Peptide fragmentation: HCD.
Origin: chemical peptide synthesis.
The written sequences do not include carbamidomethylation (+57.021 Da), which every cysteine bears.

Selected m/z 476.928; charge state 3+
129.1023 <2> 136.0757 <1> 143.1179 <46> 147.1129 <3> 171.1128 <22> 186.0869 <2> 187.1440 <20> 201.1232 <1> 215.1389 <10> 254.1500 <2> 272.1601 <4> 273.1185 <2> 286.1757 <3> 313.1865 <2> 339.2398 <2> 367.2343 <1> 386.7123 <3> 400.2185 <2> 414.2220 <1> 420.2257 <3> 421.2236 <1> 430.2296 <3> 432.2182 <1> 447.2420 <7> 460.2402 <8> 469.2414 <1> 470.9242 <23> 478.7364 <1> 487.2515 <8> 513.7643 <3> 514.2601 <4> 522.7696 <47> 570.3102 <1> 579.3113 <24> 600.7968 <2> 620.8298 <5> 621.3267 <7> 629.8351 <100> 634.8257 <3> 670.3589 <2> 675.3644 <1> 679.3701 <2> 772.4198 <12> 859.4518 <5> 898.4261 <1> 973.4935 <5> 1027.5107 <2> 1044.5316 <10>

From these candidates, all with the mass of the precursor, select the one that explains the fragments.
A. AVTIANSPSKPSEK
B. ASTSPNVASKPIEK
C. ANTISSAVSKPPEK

A - AVTIANSPSKPSEK.

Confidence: 0.99
Assigned peaks: [(129.1023, "y1-H2O"), (143.1179, "a2"), (147.1129, "y1"), (171.1128, "b2"), (186.0869, "internal AN"), (187.1440, "internal TI-CO"), (201.1232, "internal VT"), (215.1389, "internal TI"), (254.1500, "b3-H2O"), (272.1601, "b3"), (273.1185, "internal ANS"), (286.1757, "internal TIA"), (313.1865, "internal PSK"), (367.2343, "b4-H2O"), (386.7123, "y7++"), (400.2185, "internal TIAN"), (420.2257, "y12+++"), (421.2236, "y8-H2O++"), (430.2296, "y8++"), (460.2402, "y4"), (470.9242, "parent-H2O+++"), (478.7364, "y9-NH3++"), (487.2515, "y9++"), (513.7643, "y10-H2O++"), (514.2601, "y10-NH3++"), (522.7696, "y10++"), (570.3102, "y11-H2O++"), (579.3113, "y11++"), (620.8298, "y12-H2O++"), (621.3267, "y12-NH3++"), (629.8351, "y12++"), (670.3589, "y13-H2O++"), (675.3644, "y6"), (679.3701, "y13++"), (772.4198, "y7"), (859.4518, "y8"), (973.4935, "y9"), (1027.5107, "y10-NH3"), (1044.5316, "y10")]